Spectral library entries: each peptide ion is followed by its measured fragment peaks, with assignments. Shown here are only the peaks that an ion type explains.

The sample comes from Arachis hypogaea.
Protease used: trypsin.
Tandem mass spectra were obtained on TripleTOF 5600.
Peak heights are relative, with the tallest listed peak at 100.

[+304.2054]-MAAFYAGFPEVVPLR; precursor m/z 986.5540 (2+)
(305.2152 34) [cleaved tag]
(326.1726 14) [int(PEV)]
(368.2329 26) [y3-NH3]
(385.2598 43) [y3]
(408.2624 20) [a1]
(436.2542 100) [b1]
(479.2925 11) [a2]
(484.3284 15) [y4]
(507.2872 52) [b2]
(550.3322 9) [a3]
(578.3279 60) [b3]
(725.3957 31) [b4]
(809.4948 20) [y7]
(888.4485 10) [b5]
(956.5483 9) [y8]
(959.4875 22) [b6]
(1013.5706 25) [y9]
(1016.5047 15) [b7]
(1084.6178 26) [y10]
(1163.5790 18) [b8]
(1247.6864 34) [y11]
(1394.7358 21) [y12]
(1465.7996 15) [y13]
Confidence: secure

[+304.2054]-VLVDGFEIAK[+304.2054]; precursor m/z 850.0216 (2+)
(305.2135 5) [cleaved tag]
(376.2899 3) [a1]
(404.2836 21) [b1]
(451.3136 10) [y1]
(517.3621 13) [b2]
(522.3474 4) [y2]
(588.4258 2) [a3]
(616.4355 4) [b3]
(731.4479 11) [b4]
(764.4661 1) [y4]
(788.4860 3) [b5]
(841.5080 1) [prec-NH3++]
(935.5283 1) [b6]
(968.5860 2) [y6]
(1064.5751 4) [b7]
(1083.5924 5) [y7]
(1177.6633 3) [b8]
(1182.6656 3) [y8]
(1248.7178 2) [b9]
(1295.7452 5) [y9]
(1699.0111 100) [prec]
Confidence: secure

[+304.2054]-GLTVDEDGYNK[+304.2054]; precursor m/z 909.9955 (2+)
(305.2102 36) [cleaved tag]
(362.2308 64) [b1]
(447.3258 55) [a2]
(451.3150 64) [y1]
(475.3109 46) [b2]
(558.3555 46) [b3-H2O]
(576.3572 55) [b3]
(675.4347 95) [b4]
(785.4409 100) [y4]
(790.4606 92) [b5]
(900.4833 39) [y5]
(901.4724 64) [prec-NH3++]
(919.4821 54) [b6]
(1029.5022 51) [y6]
(1034.5251 97) [b7]
(1144.5184 54) [y7]
Confidence: secure

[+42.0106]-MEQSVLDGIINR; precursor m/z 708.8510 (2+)
(174.0614 21) [b1]
(187.1079 5) [int(SV)]
(286.1424 12) [int(LDG)]
(289.1619 21) [y2]
(303.1022 10) [b2]
(385.2203 9) [y3-NH3]
(402.2492 21) [y3]
(431.1573 15) [b3]
(500.1718 54) [b4-H2O]
(515.3257 8) [y4]
(518.2017 7) [b4]
(548.8085 4) [y10-H2O++]
(555.3271 4) [y5-NH3]
(572.3452 100) [y5]
(599.2537 12) [b5-H2O]
(617.2490 7) [b5]
(669.3681 6) [y6-H2O]
(670.3442 6) [y6-NH3]
(687.3758 82) [y6]
(730.3570 4) [b6]
(800.4705 72) [y7]
(899.5170 26) [y8]
(986.5624 62) [y9]
(1096.6178 7) [y10-H2O]
(1097.5961 6) [y10-NH3]
(1114.6317 14) [y10]
(1225.6510 4) [y11-H2O]
Confidence: secure